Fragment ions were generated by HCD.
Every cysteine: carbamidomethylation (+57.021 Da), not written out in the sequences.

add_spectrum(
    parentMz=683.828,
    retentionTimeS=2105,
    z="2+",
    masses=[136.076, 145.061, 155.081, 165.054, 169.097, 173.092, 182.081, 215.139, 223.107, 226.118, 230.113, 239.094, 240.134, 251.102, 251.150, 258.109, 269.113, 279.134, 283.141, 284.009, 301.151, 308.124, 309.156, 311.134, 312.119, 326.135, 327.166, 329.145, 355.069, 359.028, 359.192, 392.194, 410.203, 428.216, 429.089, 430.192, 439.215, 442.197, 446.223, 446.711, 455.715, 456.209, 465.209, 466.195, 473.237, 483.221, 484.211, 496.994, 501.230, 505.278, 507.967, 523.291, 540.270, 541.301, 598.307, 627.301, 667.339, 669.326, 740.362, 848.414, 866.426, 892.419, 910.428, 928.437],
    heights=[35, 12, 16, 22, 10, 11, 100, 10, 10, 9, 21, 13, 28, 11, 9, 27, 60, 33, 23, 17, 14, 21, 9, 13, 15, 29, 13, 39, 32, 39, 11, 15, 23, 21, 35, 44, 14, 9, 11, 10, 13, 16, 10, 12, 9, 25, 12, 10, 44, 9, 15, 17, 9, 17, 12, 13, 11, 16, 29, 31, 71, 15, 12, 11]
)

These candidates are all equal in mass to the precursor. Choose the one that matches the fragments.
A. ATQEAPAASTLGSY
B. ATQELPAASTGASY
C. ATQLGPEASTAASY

Option A. Per candidate, the matched b and y ions number 14 for A, 5 for B and 4 for C.

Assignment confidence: confident
Annotated peaks:
182.081 y1
866.426 y9
269.113 y2
430.192 b4
501.230 b5
329.145 QEA internal
136.076 imm(Y)
848.414 y9-18
326.135 y3
740.362 b8
240.134 APA internal
258.109 QE internal
483.221 b5-18
283.141 b3-18
308.124 y3-18
428.216 PAAST internal
230.113 TQ internal
541.301 PAASTL internal
669.326 b7
155.081 b2-18
439.215 y4
301.151 b3
311.134 QEA-18 internal
627.301 y6
327.166 PAAS internal
910.428 b10-18
145.061 GS internal
173.092 b2
928.437 b10
251.102 y2-18
359.192 STLG internal
169.097 AP internal
215.139 TL internal
540.270 y5
473.237 a5